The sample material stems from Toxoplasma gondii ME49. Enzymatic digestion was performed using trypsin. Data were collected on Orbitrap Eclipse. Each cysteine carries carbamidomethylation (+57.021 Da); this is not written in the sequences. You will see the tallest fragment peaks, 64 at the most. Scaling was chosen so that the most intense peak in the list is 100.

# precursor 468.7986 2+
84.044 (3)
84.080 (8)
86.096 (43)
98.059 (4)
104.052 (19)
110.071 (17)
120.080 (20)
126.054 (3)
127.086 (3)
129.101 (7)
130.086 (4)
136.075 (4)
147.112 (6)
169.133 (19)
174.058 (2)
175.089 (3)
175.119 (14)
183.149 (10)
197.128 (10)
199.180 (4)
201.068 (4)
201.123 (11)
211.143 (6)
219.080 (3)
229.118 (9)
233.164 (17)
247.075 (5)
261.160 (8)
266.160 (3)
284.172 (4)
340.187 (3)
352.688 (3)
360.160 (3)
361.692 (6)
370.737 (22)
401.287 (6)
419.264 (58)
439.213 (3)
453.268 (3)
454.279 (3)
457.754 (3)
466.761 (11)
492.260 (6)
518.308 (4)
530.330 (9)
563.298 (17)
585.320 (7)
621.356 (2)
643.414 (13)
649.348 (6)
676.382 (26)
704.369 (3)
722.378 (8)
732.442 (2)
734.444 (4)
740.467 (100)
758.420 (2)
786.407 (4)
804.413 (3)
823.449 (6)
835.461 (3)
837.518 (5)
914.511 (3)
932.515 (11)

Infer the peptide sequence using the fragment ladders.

The precursor's neutral mass is 935.583 Da, given m/z 468.7986 and charge 2+.

The y ladder begins at 19.018 (water plus a proton) and is read from the C-terminus:
y1 175.119: +156.101 = R
y3 401.287: +226.168 = perhaps L/I + L/I
y4 530.330: +129.043 = E
y5 643.414: +113.084 = L/I
y6 740.467: +97.053 = P
y7 837.518: +97.051 = P
Mass difference, last y ion to MH+: 99.07 = V

Putting the steps together: VPPLE{226.168}R. This is not a full sequence. L stands for leucine or isoleucine, which have the same mass.

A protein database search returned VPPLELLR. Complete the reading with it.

226.168: LL, 226.168 by calculation
Its calculated mass is 935.580 Da, and the precursor gives 935.583.

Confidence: 0.99
Assignments: 740.467: y6, 419.264: y7++, 86.096: immonium L/I, 370.737: y6++, 169.133: a2, 175.119: y1, 643.414: y5, 197.128: b2, 183.149: PL-CO internal, 530.330: y4, 211.143: PL internal, 401.287: y3, 837.518: y7, 453.268: PLEL internal, 340.187: PLE internal, 84.044: immonium E-H2O